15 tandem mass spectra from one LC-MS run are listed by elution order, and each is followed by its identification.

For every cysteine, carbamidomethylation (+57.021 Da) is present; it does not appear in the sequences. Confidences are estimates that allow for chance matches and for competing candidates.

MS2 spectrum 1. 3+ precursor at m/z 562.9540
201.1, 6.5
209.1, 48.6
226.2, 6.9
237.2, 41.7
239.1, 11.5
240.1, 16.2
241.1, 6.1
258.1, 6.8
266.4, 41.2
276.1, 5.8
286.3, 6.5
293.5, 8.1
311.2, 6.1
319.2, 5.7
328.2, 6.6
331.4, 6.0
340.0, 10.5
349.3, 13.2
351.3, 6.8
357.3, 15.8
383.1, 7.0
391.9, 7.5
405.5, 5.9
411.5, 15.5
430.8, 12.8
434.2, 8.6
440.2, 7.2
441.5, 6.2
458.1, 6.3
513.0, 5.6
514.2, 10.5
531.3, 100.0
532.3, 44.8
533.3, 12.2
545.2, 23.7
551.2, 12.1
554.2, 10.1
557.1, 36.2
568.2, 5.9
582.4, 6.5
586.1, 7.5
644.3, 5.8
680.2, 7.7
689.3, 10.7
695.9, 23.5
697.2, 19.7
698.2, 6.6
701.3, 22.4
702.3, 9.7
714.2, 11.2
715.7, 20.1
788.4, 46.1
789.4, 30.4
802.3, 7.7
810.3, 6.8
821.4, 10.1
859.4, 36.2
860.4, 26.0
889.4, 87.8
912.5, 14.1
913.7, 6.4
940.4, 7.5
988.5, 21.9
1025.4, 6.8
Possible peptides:
* QEAEEQIASGIPMKR (confidence 0.99)
Peak identities: y3 (434.2) | y4 (531.3) | y4^2+ (266.4) | y5 (644.3) | y6 (701.3) | y6^2+ (351.3) | y7 (788.4) | y8 (859.4) | y10^2+ (551.2) | y13^2+ (715.7) | b2 (258.1) | b4 (458.1) | y4-NH3 (514.2) | b2-H2O (240.1) | b3-H2O (311.2) | b4-H2O (440.2) | b6-H2O (697.2) | b7-H2O (810.3) | b10-H2O (1025.4) | precursor-H2O^3+ (557.1) | y4 isotope (532.3) | y6 isotope (702.3) | y7 isotope (789.4)

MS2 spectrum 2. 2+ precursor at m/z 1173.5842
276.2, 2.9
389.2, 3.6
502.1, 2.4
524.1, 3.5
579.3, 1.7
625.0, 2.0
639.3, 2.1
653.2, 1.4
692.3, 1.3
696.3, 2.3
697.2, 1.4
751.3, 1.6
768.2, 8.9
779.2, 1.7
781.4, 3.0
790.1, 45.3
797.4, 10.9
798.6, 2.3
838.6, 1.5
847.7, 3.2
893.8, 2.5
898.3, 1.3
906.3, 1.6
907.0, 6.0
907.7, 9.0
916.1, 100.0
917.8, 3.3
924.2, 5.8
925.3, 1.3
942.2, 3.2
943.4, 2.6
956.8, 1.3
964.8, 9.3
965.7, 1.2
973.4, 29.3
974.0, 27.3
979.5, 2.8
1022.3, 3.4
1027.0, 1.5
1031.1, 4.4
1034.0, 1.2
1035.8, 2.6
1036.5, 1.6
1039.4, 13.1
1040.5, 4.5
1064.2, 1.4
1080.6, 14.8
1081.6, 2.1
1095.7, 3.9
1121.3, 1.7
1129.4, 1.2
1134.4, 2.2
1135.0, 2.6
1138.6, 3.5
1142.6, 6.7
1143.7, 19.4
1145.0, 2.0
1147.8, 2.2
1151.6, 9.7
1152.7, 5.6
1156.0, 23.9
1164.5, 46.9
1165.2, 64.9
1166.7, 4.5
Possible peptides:
* VWDDHDRDVKPGETGHLLTR (confidence 0.99)
Peak identities: y2 (276.2) | y3 (389.2) | y5 (639.3) | y6 (696.3) | y7 (797.4) | y10 (1080.6) | y14^2+ (790.1) | y16^2+ (916.1) | y17^2+ (973.4) | y18^2+ (1031.1) | b5 (653.2) | b6 (768.2) | b8 (1039.4) | b7-H2O (906.3) | b8-NH3 (1022.3) | precursor-H2O^2+ (1164.5) | y6 isotope (697.2) | y7 isotope (798.6) | b8 isotope (1040.5) | y10 isotope (1081.6)

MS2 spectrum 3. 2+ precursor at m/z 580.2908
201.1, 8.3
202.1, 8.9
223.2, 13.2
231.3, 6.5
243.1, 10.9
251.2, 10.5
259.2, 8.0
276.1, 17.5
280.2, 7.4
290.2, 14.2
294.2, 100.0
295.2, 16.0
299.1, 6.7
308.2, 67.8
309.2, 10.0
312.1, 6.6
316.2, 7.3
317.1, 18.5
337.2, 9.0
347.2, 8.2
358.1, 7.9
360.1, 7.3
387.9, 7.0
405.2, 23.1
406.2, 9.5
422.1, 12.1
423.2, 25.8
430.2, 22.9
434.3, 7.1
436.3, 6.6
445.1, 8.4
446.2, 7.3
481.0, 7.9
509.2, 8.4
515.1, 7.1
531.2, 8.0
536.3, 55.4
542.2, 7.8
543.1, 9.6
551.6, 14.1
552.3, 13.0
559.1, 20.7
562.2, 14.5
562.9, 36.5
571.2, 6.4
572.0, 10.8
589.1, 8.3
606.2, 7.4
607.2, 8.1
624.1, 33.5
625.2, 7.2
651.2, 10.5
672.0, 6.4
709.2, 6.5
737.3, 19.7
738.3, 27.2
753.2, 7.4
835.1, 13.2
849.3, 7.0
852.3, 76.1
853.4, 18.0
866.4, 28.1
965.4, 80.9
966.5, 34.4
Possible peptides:
* GHINSDLEFK (confidence 0.99)
Peak identities: y2 (294.2) | y3 (423.2) | y4 (536.3) | y5 (651.2) | y6 (738.3) | y7 (852.3) | y8 (965.4) | b3 (308.2) | b4 (422.1) | b5 (509.2) | b6 (624.1) | b7 (737.3) | b8 (866.4) | y2-H2O (276.1) | b3-H2O (290.2) | b6-H2O (606.2) | b6-NH3 (607.2) | b8-NH3 (849.3) | a3 (280.2) | b4-NH3 or y3-H2O (405.2) | precursor-H2O^2+ (571.2) | b6 isotope (625.2) | y7 isotope (853.4) | y8 isotope (966.5)

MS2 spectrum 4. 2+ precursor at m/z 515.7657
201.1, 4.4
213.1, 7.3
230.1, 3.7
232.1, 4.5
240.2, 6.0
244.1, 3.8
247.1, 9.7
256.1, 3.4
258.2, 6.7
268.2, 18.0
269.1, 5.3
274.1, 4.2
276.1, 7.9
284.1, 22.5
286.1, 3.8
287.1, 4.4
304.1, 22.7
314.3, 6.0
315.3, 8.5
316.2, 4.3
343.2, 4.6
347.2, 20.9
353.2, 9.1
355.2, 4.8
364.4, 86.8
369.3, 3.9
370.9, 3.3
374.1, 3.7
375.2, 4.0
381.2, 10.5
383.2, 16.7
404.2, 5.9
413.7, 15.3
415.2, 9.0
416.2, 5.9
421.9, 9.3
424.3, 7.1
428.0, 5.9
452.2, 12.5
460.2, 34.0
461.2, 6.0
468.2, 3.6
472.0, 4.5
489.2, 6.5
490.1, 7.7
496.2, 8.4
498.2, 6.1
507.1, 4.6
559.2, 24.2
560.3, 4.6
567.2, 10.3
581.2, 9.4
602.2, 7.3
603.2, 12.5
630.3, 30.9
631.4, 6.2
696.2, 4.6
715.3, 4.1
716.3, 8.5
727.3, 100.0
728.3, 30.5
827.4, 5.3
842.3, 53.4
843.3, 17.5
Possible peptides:
* GMDPAVLAEK (confidence 0.99)
Peak identities: y3 (347.2) | y4 (460.2) | y5 (559.2) | y6 (630.3) | y7 (727.3) | y7^2+ (364.4) | y8 (842.3) | y8^2+ (421.9) | b3 (304.1) | b3-H2O (286.1) | b4-H2O (383.2) | y4 isotope (461.2) | y5 isotope (560.3) | y6 isotope (631.4) | y7 isotope (728.3) | y8 isotope (843.3)

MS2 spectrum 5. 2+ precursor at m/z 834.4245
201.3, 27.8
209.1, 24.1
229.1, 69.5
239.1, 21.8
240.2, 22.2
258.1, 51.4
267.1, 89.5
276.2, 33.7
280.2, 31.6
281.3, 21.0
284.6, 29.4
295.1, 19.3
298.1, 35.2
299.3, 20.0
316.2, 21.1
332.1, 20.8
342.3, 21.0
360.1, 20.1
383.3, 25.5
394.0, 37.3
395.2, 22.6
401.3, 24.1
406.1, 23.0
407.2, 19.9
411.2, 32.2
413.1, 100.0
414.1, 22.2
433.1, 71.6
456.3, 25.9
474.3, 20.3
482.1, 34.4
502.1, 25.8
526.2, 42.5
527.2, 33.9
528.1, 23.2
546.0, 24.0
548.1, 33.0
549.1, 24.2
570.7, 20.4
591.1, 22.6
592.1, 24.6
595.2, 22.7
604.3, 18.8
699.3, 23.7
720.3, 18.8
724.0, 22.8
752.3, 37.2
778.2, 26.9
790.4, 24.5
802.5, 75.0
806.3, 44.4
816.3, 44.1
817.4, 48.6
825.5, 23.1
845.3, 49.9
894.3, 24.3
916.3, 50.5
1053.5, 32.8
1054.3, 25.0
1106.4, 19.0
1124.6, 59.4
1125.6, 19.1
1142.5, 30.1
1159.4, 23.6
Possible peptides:
* IDLSDAHAAFTIHEK (confidence 0.99)
Peak identities: y2 (276.2) | y3 (413.1) | y4 (526.2) | y7 (845.3) | y8 (916.3) | y9 (1053.5) | y10 (1124.6) | y13^2+ (720.3) | b2 (229.1) | b7 (752.3) | b9 (894.3) | b11 (1142.5) | b4-H2O (411.2) | a4 (401.3) | precursor-H2O^2+ (825.5) | y3 isotope (414.1) | y9 isotope (1054.3) | y10 isotope (1125.6)

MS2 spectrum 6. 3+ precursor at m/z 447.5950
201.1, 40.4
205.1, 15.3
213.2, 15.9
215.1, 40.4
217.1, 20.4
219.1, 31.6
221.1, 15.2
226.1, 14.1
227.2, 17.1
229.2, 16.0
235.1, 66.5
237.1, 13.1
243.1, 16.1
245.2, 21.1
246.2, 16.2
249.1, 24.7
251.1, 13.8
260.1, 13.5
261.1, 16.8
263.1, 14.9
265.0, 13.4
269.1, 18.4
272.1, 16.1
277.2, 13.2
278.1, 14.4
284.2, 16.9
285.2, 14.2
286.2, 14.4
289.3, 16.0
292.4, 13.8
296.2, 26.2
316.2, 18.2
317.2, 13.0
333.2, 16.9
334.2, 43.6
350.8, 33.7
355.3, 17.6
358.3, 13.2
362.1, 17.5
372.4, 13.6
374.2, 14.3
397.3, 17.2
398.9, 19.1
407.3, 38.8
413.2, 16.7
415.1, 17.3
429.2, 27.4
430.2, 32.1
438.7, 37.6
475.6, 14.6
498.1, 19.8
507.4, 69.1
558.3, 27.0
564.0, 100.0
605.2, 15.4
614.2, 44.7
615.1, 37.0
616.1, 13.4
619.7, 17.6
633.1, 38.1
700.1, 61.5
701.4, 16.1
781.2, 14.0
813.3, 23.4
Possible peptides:
* LTLSLIHEMKR (confidence 0.99)
Peak identities: y5 (700.1) | y5^2+ (350.8) | y6 (813.3) | y6^2+ (407.3) | y8^2+ (507.4) | y9^2+ (564.0) | y10^2+ (614.2) | b2 (215.1) | b4 (415.1)

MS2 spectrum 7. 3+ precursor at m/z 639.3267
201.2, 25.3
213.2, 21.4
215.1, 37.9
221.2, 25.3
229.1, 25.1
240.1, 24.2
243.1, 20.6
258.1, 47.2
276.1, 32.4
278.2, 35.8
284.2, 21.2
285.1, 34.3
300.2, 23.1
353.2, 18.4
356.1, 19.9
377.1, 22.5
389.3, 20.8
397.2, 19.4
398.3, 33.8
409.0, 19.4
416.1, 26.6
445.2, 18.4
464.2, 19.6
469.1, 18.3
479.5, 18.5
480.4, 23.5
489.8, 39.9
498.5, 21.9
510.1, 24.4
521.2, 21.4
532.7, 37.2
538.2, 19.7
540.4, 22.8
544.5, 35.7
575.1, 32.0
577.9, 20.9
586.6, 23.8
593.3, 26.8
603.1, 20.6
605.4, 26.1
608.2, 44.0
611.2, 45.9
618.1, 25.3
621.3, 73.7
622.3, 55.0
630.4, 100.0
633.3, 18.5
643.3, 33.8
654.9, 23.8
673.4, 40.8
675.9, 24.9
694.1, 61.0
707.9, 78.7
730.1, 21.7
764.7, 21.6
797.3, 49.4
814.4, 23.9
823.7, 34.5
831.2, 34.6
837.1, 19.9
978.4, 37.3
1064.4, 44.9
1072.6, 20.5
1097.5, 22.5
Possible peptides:
* HM[+15.9949]AHDVHNTLLEIIEK (confidence 0.99)
Peak identities: y2 (276.1) | y3 (389.3) | y9 (1072.6) | y10^2+ (605.4) | y11^2+ (654.9) | b2 (285.1) | b3 (356.1) | b5 (608.2) | b10^2+ (586.6) | b11^2+ (643.3) | b12^2+ (707.9) | b13^2+ (764.7) | b13^3+ (510.1) | b10-H2O^2+ (577.9) | b8^2+ or y8^2+ (479.5) | y13^3+ or b9-H2O^2+ (521.2) | precursor-H2O^3+ (633.3)

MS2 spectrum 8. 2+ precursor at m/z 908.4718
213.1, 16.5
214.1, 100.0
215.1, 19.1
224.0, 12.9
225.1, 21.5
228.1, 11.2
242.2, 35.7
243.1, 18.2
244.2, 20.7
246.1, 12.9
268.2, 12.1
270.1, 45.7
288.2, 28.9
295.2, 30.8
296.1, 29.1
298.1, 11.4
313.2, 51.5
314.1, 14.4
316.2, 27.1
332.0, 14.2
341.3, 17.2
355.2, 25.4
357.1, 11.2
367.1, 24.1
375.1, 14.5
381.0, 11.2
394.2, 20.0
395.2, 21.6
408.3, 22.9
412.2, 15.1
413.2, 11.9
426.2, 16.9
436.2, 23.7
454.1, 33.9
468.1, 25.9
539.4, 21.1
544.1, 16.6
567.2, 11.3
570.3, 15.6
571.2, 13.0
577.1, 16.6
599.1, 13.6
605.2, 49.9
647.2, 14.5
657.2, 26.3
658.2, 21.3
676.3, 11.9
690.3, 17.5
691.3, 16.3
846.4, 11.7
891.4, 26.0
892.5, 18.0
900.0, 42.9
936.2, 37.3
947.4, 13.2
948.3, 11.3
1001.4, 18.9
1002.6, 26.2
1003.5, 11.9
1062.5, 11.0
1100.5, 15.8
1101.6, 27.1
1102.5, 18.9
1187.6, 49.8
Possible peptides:
* QIAVVNEDTGVLSDEVK (confidence 0.99)
Peak identities: y2 (246.1) | y3 (375.1) | y5 (577.1) | y6 (690.3) | y8 (846.4) | y9 (947.4) | y10 (1062.5) | b2 (242.2) | b3 (313.2) | b4 (412.2) | y2-H2O (228.1) | b2-H2O (224.0) | b2-NH3 (225.1) | b3-H2O (295.2) | b4-H2O (394.2) | b4-NH3 (395.2) | a2 (214.1)

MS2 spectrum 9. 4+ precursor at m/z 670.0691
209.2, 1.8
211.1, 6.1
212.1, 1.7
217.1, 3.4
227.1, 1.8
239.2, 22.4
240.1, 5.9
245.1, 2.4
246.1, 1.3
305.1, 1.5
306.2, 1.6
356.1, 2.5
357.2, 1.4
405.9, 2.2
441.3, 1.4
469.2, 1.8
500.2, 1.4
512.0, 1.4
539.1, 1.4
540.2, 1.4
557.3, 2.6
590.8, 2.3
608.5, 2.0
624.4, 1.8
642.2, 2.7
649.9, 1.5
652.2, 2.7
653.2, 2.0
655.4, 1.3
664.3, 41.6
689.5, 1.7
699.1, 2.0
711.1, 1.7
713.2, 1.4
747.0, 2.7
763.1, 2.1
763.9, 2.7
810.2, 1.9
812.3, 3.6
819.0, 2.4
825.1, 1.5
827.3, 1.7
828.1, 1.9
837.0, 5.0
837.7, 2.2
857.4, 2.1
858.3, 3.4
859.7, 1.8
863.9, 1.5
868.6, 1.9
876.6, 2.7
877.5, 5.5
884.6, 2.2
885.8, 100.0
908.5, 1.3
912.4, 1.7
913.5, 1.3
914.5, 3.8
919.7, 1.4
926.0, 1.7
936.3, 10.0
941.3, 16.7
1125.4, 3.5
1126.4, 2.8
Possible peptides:
* LDDPEEIIVNTQGKPMSPYDEMR (confidence 0.90)
Peak identities: y6^2+ (405.9) | y9 (1125.4) | b7 (812.3) | b2-H2O (211.1) | y9 isotope (1126.4)

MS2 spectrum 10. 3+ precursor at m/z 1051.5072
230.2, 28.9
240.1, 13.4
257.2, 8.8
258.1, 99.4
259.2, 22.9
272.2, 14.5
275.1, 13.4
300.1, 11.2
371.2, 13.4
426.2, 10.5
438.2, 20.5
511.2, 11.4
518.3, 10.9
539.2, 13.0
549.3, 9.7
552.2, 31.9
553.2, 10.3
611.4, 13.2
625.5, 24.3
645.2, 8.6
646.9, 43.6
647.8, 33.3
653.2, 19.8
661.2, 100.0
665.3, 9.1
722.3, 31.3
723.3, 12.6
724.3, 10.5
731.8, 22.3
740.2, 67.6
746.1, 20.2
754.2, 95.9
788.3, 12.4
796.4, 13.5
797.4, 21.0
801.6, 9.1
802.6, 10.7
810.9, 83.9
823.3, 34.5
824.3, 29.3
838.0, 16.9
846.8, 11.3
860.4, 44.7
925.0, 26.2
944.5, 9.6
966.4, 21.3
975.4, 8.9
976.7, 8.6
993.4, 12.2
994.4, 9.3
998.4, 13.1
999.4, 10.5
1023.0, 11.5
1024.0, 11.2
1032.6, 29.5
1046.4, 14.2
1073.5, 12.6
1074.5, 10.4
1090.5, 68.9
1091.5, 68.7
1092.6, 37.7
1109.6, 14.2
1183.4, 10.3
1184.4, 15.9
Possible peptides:
* AWLNCHTDQGHWLVETNPGITGLNYQK (confidence 0.99)
Peak identities: y2 (275.1) | y3 (438.2) | y4 (552.2) | y5 (665.3) | y6 (722.3) | y7 (823.3) | y9 (993.4) | y10 (1090.5) | b2 (258.1) | b3 (371.2) | b5 (645.2) | b8 (998.4) | b10 (1183.4) | b11^2+ (661.2) | y10-NH3 (1073.5) | b2-H2O (240.1) | b17-H2O^2+ (1023.0) | a2 (230.2) | b12^2+ or a6 (754.2) | y9-H2O or b16^2+ (975.4) | y4 isotope (553.2) | y6 isotope (723.3) | y9 isotope (994.4) | b8 isotope (999.4) | y10-NH3 isotope (1074.5)

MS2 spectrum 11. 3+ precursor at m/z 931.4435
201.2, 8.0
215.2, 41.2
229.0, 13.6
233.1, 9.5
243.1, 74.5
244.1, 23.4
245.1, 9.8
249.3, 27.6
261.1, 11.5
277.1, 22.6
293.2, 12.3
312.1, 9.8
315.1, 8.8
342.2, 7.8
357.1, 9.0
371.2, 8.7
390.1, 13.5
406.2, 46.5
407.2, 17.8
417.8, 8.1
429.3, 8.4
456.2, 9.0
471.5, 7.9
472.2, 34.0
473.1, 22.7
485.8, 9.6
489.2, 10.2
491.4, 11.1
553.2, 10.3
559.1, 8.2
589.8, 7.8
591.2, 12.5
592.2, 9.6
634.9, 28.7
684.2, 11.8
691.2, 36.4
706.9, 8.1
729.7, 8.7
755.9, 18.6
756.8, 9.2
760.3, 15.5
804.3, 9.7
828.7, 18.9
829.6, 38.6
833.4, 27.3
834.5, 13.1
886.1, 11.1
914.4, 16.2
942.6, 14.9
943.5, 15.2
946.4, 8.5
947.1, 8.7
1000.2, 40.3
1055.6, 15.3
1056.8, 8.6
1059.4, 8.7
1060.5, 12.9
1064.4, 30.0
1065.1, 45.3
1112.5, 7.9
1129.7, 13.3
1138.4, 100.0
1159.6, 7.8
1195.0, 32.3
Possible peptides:
* IEYLFENNLFELPNSERPDCHR (confidence 0.90)
Peak identities: y2 (312.1) | y3 (472.2) | y5 (684.2) | y11^2+ (691.2) | y13^3+ (553.2) | y15^2+ (942.6) | y17^2+ (1064.4) | b2 (243.1) | b3 (406.2) | b11^2+ (706.9) | a2 (215.2) | b3 isotope (407.2)

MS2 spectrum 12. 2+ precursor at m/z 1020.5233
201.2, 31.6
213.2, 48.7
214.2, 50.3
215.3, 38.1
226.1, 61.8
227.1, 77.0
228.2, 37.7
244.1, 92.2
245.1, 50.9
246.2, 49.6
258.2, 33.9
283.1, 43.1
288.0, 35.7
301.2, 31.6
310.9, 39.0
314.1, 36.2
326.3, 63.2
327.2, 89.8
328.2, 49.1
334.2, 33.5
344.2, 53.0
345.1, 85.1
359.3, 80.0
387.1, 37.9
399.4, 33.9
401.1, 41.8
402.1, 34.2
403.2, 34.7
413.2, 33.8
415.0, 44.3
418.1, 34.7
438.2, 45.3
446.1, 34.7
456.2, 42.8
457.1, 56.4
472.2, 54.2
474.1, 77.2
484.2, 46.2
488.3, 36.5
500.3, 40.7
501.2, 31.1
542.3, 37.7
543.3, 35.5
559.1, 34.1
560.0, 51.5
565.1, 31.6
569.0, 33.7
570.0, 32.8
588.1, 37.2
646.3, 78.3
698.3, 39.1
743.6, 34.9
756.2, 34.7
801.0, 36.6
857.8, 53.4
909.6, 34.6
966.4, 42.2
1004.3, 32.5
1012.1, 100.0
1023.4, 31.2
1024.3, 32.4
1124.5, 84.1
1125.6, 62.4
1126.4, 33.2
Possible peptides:
* DKTELETVTDYVSAELVK (confidence 0.99)
Peak identities: y3 (359.3) | y4 (488.3) | y6 (646.3) | y9 (1023.4) | y10 (1124.5) | b2 (244.1) | b3 (345.1) | b4 (474.1) | b2-H2O (226.1) | b3-H2O (327.2) | b4-H2O (456.2) | b4-NH3 (457.1) | y10 isotope (1125.6)

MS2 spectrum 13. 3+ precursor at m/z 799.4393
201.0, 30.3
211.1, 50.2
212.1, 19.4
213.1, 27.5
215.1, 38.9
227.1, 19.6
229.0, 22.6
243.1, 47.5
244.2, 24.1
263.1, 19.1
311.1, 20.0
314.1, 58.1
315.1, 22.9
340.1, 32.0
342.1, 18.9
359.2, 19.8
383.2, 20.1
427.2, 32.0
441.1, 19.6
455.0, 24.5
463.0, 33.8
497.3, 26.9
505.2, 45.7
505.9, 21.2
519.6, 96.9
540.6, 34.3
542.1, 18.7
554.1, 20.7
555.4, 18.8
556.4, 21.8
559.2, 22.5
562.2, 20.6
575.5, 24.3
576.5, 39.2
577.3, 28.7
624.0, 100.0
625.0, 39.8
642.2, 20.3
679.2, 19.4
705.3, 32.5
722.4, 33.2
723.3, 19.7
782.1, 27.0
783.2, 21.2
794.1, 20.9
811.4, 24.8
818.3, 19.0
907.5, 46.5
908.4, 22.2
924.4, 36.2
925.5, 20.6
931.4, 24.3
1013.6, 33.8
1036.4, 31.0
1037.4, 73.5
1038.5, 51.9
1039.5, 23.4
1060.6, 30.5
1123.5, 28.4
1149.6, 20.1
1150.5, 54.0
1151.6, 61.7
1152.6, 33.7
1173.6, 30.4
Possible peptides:
* KYREFAELIPIENAVTYLAR (confidence 0.90)
Peak identities: y3 (359.2) | y6 (722.4) | y8 (907.5) | y9 (1036.4) | y10 (1149.6) | y10^2+ (575.5) | y11^2+ (624.0) | b7 (924.4) | b7^2+ (463.0) | b8 (1037.4) | b9 (1150.5) | y2-NH3 (229.0) | y3-NH3 (342.1) | b4-H2O or b14^3+ (559.2) | y6 isotope (723.3) | y8 isotope (908.4) | b7 isotope (925.5) | b8 isotope (1038.5)

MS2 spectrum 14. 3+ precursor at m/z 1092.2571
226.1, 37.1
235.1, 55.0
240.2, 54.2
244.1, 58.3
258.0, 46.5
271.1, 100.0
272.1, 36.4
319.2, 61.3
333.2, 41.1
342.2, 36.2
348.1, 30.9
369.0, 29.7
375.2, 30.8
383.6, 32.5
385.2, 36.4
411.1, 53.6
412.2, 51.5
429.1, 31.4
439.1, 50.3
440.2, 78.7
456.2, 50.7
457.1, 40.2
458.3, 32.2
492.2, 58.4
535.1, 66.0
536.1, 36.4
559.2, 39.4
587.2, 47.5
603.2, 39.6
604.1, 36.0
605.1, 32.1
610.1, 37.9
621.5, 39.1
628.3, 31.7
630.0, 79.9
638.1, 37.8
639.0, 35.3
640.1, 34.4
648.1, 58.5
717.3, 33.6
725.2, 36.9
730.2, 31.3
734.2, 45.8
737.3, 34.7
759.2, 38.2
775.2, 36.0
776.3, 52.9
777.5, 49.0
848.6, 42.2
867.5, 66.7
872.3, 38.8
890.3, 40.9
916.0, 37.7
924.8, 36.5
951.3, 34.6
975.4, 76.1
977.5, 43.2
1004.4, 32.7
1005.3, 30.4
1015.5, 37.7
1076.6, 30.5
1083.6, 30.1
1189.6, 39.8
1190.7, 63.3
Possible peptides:
* AYLEQEKLPAVSFEQLAVPEALNIVFMPK (confidence 0.90)
Peak identities: y2 (244.1) | y3 (375.2) | b2 (235.1) | b3 (348.1) | b8 (975.4) | b15^2+ (867.5) | y2-H2O (226.1) | y6 or b6 (734.2)

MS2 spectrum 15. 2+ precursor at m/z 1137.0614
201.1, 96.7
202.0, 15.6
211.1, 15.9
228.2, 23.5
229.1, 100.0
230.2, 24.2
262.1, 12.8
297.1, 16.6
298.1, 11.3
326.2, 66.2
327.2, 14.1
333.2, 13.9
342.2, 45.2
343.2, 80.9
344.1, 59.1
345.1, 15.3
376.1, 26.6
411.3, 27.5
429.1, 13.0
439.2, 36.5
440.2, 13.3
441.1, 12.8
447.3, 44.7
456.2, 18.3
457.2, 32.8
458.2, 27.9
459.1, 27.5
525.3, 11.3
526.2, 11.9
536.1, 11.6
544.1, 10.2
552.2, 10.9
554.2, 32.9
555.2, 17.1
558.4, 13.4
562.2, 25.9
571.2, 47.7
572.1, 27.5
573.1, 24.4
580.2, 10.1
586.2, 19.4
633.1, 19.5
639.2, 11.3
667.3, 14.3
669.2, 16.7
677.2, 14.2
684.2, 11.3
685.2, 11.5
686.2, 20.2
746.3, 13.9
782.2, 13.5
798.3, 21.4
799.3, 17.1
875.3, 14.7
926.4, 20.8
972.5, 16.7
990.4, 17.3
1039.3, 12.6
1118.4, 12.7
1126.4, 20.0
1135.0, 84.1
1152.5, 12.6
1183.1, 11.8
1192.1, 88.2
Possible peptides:
* NAFSQELTDDLIQAFEYIR (confidence 0.90)
Peak identities: y4 (580.2) | y6 (798.3) | y7 (926.4) | y8 (1039.3) | y9 (1152.5) | b3 (333.2) | b6 (677.2)

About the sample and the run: Organism of origin: Bacillus subtilis subsp. subtilis NCIB 3610 = ATCC 6051 = DSM 10. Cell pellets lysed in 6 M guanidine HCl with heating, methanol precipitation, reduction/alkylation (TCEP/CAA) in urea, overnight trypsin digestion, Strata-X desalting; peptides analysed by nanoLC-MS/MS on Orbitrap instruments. Digestion: trypsin. Fragmentation | HCD. Low-resolution MS/MS; allow 0.5 m/z on fragment masses.